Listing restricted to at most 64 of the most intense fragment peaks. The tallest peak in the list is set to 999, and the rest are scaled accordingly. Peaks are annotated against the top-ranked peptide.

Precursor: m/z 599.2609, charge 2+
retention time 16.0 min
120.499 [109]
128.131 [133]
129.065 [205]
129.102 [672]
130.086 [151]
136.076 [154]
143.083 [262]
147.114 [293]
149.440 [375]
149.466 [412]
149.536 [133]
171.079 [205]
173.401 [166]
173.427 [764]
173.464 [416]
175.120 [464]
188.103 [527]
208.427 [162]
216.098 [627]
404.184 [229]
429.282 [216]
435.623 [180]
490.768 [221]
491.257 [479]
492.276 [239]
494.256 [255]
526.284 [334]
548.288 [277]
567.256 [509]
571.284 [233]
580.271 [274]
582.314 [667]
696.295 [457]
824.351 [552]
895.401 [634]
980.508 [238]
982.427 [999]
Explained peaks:
175.120,y1 +R
404.184,y3 +ND
567.256,y4 +Y
696.295,y5 +E
824.351,y6 +Q
895.401,y7 +A
982.427,y8 +S
216.098,b2 +NT
188.103,a2
136.076,immonium Y
Potential peptides:
- NTSAQEYNDR (prob. 0.99)
PTMs: none
Intensity explained: 39%
Species: Fusobacterium nucleatum
Neutral mass: 1196.507 Da
Order not shown by the fragments: N1-T2, N8-D9

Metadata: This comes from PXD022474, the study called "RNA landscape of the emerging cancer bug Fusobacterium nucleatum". The specimen is from Fusobacterium nucleatum subsp. nucleatum ATCC 23726. Sample conditions: strain: ATCC 23726. enzyme=trypsin. Acquisition: HCD on Orbitrap Fusion.